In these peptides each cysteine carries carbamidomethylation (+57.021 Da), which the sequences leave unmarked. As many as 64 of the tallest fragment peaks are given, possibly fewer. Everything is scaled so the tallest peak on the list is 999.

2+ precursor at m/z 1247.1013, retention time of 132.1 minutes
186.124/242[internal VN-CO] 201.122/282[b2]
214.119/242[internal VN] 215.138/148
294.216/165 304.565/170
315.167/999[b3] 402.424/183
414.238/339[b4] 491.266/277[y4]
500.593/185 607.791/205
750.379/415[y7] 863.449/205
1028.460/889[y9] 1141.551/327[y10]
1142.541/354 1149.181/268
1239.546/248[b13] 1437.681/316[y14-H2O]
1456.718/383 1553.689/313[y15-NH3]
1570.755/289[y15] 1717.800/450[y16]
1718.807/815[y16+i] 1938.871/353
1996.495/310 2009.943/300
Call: TVNVAAGYFDGGSLIYDSATSAWK (90%)
Mods: none; Chemical formula: C113H165N27O37; Calculated monoisotopic mass: 2492.1860 Da; Precursor mass error: +0.8 ppm; Matched intensity: 67%; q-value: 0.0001; Protein match: Cell wall surface anchor family protein (Bd2740, Q6MJN2); Residues the ladder does not order: T1-V2, A5-Y8, D10-S13, Y16-D17, S18-T20, S21-K24

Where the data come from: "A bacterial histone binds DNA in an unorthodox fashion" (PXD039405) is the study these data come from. Sample conditions: organism: Bdellovibrio bacteriovorus; material: cells; extract: whole cell extract; method: Q Exactive, HCD, 120 min gradient. Peptides were produced with trypsin as the protease. Peptide fragmentation: HCD.